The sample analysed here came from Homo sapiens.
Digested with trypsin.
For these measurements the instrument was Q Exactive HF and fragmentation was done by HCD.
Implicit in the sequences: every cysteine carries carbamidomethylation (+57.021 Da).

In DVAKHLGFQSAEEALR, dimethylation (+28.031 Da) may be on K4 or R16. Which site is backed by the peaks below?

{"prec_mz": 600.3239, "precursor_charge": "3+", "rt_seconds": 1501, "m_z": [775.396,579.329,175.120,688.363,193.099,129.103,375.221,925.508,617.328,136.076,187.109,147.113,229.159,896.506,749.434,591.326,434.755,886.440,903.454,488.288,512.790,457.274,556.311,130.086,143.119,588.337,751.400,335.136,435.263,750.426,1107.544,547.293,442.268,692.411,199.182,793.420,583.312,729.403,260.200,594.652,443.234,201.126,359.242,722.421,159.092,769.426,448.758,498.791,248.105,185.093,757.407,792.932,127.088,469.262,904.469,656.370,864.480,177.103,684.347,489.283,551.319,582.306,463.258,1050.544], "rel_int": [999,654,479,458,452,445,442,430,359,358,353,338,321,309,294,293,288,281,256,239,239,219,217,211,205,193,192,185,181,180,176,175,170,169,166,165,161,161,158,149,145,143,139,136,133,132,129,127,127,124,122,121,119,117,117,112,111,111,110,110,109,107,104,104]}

What is seen for y1+ at 175.120, b5+ at 579.329 and y7+ at 775.396 fits K4 and does not fit R16. The site is K4: DVAK[Dimethyl]HLGFQSAEEALR.

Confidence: very likely
Assignments: 175.120 -> y1+, 359.242 -> y3+, 488.288 -> y4+, 617.328 -> y5+, 688.363 -> y6+, 775.396 -> y7+, 903.454 -> y8+, 1107.544 -> y10+, 757.407 -> y13++, 792.932 -> y14++, 442.268 -> b4+, 579.329 -> b5+, 692.411 -> b6+, 749.434 -> b7+, 375.221 -> b7++, 896.506 -> b8+, 448.758 -> b8++, 512.790 -> b9++, 886.440 -> y8-NH3+, 443.234 -> y8-H2O++, 547.293 -> b10-H2O++, 583.312 -> b11-NH3++, 187.109 -> a2+, 594.652 -> parent-NH3+++